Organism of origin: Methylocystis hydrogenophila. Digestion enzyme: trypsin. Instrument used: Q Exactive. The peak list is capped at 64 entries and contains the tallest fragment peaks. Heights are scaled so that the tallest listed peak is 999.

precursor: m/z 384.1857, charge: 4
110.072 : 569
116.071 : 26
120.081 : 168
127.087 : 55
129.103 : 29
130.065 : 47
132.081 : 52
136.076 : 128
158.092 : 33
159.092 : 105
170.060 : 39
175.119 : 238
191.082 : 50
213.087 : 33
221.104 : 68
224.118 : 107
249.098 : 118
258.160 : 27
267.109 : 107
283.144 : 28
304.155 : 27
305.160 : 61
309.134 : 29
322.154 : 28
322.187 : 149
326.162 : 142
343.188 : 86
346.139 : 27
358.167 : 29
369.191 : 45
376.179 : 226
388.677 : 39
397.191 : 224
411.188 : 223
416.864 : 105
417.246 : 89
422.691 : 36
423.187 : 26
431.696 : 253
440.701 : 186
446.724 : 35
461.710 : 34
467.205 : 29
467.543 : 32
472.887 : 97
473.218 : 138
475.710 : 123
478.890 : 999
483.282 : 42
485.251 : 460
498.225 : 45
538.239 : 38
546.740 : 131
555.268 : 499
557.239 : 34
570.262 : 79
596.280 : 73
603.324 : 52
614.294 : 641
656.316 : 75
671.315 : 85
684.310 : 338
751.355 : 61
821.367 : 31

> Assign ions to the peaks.
175.119 (y1 +R), 322.187 (y2 +F), 485.251 (y3 +Y), 614.294 (y4 +E), 751.355 (y5 +H), 376.179 (y5^2), 440.701 (y6^2 +E), 546.740 (y8^2 +PD), 416.864 (y9^3 +R), 478.890 (y10^3 +W), 158.092 (y1-NH3), 305.160 (y2-NH3), 596.280 (y4-H2O), 431.696 (y6-H2O^2), 258.160 (a2), 213.087 (internal PD), 249.098 (internal EH-H2O), 267.109 (internal EH), 343.188 (internal WR), 369.191 (internal RPD), 555.268 (internal WRPD), 110.072 (H immonium), 120.081 (F immonium), 136.076 (Y immonium), 159.092 (W immonium)

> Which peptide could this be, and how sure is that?
VWRPDEHEYFR
P(correct): 0.99

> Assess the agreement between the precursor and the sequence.
From the calculated m/z, 384.1863, an error of -1.5 ppm follows.

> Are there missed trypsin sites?
There are none.

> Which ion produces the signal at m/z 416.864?
m/z 416.864, ion y9^3, the last 9 residues (RPDEHEYFR), charge 3+.

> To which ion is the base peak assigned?
The ion at m/z 478.890 is y10^3, corresponding to the last 10 residues (WRPDEHEYFR), charge 3+.